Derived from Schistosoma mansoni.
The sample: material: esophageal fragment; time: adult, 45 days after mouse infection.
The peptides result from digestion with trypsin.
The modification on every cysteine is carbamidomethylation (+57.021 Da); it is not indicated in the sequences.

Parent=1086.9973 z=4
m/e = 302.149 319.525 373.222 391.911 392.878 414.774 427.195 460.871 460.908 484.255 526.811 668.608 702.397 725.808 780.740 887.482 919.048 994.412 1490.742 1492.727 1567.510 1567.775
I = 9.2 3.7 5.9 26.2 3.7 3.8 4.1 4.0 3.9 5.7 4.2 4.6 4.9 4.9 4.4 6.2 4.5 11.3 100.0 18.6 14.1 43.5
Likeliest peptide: TLAACSSSTDPTCYSGFGPFM[Oxidation]PGFVTVPYDDLNALEAELK
Estimated confidence: tentative, 60%
Next best: another sequence or form - tentative, 40%
Observed mass: 4343.960 Da
Peak labels:
702.397,y6
887.482,y8
1490.742,y13
994.412,b10
302.149,internal FGP